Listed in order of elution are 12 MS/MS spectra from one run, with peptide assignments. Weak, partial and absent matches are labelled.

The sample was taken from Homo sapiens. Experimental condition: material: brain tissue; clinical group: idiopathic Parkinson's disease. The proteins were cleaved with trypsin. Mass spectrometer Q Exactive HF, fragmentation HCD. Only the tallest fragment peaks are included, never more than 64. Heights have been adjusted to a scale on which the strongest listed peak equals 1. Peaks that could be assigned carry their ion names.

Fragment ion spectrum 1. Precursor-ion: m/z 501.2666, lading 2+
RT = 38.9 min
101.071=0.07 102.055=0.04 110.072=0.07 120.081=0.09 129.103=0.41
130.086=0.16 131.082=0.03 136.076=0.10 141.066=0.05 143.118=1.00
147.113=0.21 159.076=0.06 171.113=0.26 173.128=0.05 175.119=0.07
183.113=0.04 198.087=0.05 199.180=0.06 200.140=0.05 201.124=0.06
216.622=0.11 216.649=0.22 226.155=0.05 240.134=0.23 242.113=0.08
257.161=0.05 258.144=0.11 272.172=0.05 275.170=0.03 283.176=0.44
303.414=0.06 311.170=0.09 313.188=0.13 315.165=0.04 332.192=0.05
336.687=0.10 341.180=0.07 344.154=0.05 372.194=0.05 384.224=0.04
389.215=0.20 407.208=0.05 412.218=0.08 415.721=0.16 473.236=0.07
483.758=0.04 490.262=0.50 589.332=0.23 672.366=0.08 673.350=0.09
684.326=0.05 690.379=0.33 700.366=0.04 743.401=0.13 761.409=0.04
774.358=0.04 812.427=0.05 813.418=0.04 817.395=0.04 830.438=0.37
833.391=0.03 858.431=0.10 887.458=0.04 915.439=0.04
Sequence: unknown

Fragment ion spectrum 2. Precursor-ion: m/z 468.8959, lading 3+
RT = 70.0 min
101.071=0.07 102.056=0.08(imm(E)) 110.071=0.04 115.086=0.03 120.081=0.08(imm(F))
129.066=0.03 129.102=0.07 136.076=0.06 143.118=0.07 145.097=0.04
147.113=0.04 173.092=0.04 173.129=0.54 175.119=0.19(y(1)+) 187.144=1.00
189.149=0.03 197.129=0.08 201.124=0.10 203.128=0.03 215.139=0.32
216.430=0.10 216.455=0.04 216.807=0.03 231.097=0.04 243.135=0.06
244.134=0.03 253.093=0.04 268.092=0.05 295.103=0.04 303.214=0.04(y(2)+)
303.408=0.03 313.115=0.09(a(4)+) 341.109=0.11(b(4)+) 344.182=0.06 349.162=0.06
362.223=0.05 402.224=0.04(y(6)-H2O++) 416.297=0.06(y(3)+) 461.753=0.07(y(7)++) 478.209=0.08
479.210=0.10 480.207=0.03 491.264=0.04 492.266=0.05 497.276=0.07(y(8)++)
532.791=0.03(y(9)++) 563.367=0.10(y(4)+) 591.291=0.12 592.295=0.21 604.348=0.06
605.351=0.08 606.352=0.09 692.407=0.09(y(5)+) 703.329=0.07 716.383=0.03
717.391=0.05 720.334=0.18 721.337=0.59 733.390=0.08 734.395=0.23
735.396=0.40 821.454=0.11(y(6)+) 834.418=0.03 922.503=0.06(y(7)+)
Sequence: DN[-17.0265]AGAATEEFIKR
Estimated confidence: very low

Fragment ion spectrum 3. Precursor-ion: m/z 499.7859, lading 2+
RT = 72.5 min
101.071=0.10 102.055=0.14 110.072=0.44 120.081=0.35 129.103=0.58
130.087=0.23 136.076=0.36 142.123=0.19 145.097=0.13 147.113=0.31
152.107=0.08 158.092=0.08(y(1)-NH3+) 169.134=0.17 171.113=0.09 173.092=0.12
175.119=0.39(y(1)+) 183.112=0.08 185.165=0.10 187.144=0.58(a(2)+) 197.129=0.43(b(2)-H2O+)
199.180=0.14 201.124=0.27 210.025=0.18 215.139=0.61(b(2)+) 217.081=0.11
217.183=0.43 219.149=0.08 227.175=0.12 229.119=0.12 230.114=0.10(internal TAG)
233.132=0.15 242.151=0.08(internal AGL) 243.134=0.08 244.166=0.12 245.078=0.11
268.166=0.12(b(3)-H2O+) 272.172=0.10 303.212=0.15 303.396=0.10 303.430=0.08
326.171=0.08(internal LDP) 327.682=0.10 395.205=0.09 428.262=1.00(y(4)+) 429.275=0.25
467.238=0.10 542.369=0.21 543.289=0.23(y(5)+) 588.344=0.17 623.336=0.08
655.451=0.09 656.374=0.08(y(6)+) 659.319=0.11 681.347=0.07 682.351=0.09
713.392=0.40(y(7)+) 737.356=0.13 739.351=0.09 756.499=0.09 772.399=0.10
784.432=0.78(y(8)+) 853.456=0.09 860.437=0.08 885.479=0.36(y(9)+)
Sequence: ITAGLDPVGR
Estimated confidence: high
Modified residues: none; Chemical formula: C43H75N13O14; Error: +1.6 ppm; Residues whose order the peaks leave open: P7-G9

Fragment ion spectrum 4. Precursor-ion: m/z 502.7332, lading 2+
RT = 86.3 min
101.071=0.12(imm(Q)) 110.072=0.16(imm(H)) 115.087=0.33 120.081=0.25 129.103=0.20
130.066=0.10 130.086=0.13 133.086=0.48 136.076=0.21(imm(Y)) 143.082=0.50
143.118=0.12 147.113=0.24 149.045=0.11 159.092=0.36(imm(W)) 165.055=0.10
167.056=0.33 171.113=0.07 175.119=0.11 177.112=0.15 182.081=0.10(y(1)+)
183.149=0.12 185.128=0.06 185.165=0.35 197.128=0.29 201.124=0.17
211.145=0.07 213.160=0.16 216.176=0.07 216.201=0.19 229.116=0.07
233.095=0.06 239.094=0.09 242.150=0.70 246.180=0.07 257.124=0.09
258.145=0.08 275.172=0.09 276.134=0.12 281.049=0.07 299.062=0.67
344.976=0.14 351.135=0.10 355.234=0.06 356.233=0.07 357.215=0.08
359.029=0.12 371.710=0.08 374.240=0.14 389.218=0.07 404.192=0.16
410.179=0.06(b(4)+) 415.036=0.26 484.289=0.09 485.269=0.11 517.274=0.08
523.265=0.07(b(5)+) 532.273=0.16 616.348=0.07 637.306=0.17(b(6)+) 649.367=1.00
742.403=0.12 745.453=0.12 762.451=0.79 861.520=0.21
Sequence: HSQGINWY
Estimated confidence: medium

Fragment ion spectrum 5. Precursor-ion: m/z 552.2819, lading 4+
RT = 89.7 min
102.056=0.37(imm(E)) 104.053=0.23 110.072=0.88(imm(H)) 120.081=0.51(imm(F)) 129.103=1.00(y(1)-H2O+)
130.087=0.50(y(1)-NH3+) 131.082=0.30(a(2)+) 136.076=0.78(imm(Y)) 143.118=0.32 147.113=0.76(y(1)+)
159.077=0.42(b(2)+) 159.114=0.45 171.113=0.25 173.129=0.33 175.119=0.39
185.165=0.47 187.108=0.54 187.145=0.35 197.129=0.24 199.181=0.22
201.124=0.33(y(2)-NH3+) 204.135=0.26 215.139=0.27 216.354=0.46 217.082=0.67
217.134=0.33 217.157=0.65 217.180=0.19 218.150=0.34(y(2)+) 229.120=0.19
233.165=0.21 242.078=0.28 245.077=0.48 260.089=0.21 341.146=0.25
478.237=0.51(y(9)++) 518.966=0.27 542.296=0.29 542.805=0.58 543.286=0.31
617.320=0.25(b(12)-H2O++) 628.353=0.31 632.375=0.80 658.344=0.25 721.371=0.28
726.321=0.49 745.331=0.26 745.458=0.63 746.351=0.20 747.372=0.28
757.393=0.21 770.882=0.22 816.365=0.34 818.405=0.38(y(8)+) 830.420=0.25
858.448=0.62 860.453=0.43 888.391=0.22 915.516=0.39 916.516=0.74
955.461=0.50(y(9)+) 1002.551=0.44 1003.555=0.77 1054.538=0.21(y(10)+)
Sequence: TGISHGHTVYVVHD[-18.0106]GFEGLAK
Estimated confidence: very low
Other candidates: TGISHGHTVYVVHDGFE[-18.0106]GLAK, very low
Localization is not certain.

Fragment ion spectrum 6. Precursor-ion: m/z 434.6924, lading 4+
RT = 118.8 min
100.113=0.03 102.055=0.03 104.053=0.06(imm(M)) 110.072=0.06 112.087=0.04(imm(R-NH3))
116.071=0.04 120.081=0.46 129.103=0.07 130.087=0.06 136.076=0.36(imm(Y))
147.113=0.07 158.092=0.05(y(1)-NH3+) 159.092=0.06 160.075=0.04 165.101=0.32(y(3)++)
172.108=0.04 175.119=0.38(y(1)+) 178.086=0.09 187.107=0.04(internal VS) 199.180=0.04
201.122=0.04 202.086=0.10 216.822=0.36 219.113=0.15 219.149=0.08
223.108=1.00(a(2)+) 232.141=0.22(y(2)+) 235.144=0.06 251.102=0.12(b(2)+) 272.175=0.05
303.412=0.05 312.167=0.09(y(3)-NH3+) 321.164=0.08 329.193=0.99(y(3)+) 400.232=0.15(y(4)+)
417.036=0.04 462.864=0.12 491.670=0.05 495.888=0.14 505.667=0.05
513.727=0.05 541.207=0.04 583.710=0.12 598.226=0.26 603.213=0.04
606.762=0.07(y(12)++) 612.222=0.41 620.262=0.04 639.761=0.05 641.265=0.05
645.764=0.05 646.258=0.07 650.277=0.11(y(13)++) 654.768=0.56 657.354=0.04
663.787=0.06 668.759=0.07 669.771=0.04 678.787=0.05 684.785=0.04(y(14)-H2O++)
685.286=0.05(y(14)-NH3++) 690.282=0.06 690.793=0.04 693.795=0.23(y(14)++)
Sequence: SYVSSGEMMVGGLAPGR + a calcium ion in place of two protons (+37.947 Da) (site open)
Estimated confidence: fairly high

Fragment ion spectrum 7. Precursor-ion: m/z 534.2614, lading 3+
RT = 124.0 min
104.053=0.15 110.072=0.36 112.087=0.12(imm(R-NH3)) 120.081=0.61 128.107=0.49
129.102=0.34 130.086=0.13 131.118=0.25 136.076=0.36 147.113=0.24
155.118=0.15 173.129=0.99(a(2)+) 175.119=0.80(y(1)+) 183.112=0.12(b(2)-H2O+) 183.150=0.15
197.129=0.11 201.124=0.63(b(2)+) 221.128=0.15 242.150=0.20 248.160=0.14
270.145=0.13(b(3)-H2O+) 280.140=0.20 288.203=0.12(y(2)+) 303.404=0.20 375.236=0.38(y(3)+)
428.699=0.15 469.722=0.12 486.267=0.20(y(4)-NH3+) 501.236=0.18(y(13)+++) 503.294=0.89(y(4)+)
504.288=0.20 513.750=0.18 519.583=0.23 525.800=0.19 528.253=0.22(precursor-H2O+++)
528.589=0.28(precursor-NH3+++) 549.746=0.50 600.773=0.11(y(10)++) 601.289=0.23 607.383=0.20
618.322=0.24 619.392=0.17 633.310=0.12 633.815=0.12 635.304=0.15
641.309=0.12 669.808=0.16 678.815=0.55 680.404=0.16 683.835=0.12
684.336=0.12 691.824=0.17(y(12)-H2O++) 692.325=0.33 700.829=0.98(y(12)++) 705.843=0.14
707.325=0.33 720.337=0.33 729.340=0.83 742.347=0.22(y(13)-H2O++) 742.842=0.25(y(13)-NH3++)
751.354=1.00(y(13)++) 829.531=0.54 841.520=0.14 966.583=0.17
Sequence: VTSLTAC[+57.0215]LVDQSLR with a calcium ion in place of two protons (+37.947 Da); the site is not settled
Estimated confidence: fairly high

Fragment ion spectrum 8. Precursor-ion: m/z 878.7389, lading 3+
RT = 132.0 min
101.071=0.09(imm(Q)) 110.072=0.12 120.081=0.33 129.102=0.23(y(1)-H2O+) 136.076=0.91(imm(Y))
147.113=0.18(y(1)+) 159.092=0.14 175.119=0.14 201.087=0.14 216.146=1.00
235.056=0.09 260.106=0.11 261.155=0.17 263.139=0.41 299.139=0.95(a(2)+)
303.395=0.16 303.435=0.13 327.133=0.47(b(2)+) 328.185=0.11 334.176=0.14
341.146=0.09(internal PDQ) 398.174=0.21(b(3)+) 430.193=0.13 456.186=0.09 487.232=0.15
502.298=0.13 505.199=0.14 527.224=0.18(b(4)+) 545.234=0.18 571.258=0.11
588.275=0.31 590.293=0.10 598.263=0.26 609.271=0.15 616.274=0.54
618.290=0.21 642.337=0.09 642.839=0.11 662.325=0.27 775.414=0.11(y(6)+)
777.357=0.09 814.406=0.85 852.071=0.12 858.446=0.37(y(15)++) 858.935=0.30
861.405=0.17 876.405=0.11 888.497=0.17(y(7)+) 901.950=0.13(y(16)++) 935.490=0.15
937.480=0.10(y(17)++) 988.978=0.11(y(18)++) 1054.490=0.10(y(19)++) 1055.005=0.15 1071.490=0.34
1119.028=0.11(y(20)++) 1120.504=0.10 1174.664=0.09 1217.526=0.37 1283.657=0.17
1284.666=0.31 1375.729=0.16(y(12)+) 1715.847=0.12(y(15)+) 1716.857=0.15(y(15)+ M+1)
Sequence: YYAEMCASPDQSDTALLEEELKK
Estimated confidence: high
Modified residues: none; Chemical formula: C113H176N26O42S2; Error: +2.7 ppm; Residues whose order the peaks leave open: P9-Q11, S12-L16, E18-K22

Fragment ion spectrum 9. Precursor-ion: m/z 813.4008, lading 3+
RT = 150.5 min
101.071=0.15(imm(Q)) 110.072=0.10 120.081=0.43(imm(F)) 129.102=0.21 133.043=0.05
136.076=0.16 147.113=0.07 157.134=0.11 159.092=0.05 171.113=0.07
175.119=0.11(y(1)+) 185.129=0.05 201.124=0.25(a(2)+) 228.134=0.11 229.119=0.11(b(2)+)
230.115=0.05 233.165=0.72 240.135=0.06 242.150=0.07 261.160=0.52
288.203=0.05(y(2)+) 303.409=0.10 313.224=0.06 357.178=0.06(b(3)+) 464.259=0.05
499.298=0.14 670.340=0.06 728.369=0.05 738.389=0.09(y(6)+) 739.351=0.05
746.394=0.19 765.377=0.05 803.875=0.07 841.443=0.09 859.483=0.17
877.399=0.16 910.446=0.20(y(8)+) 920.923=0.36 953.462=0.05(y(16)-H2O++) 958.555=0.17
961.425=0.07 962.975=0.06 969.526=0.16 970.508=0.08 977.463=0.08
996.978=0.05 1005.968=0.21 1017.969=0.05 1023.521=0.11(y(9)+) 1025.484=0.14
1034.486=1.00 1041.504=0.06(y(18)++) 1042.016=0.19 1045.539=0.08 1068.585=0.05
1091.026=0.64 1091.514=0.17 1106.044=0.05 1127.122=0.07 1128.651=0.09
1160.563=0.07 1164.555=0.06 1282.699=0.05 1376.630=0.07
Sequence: DLQSAEKEEQEKLGDICFSLR
Estimated confidence: medium

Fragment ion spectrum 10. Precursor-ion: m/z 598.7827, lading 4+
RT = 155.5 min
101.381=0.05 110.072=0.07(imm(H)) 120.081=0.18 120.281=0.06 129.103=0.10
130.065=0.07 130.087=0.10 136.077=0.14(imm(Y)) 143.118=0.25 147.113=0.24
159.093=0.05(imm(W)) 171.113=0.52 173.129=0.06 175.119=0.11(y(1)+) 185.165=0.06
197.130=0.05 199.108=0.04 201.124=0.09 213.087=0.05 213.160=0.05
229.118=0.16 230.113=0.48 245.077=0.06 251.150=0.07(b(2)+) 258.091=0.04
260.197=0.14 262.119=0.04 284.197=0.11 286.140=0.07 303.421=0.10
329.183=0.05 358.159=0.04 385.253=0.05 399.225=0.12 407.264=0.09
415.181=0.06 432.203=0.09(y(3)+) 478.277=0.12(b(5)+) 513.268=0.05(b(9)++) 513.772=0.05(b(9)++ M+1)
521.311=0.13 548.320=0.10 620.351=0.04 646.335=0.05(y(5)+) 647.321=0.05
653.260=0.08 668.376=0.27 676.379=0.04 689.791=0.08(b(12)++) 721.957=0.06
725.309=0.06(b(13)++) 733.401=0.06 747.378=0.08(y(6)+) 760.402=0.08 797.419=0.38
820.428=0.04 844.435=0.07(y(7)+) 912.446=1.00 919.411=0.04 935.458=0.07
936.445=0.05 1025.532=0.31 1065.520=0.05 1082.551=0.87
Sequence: HLGGIPWTYAEDAVPTLTPC[+57.0215]R with a calcium ion in place of two protons (+37.947 Da) (unlocalised)
Estimated confidence: medium

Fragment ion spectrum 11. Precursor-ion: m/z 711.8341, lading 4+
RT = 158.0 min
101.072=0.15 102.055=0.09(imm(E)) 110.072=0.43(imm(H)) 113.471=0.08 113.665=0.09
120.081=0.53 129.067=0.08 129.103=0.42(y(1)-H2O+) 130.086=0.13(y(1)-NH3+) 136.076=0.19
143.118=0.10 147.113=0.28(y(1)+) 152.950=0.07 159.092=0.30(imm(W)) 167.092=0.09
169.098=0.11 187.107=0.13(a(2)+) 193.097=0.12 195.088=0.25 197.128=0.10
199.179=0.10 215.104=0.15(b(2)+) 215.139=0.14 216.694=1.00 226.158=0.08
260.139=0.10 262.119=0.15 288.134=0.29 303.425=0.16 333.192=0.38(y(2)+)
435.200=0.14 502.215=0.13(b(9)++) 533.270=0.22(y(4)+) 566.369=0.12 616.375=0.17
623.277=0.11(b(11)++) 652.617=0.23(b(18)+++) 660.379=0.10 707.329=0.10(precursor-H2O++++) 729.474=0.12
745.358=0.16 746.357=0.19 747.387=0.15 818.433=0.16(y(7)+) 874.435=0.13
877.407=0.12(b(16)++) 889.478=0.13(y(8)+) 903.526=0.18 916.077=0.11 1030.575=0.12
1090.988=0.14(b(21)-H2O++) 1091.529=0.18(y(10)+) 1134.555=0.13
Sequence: VDTVNHLADELINSGHSDAATIAEWK plus a calcium ion in place of two protons (+37.947 Da), site not determined
Estimated confidence: low

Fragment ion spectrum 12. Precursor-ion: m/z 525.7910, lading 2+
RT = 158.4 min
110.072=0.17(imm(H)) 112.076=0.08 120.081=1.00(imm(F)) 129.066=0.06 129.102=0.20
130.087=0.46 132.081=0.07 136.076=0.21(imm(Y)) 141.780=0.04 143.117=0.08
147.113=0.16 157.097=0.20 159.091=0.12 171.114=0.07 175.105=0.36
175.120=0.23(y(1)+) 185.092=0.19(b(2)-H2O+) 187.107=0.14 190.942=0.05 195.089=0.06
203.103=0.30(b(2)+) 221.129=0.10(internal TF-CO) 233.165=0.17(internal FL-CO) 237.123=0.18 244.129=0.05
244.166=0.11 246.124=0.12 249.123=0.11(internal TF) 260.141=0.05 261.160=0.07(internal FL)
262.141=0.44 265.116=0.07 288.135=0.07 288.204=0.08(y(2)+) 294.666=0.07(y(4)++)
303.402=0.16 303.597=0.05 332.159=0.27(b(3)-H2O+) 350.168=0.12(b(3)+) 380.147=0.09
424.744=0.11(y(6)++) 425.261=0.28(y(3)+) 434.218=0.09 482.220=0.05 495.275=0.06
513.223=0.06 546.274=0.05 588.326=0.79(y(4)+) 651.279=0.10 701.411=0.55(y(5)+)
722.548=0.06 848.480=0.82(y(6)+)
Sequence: TTFLYHLR
Estimated confidence: high
Modified residues: none; Chemical formula: C50H75N13O12; Error: +1.6 ppm; Residues whose order the peaks leave open: none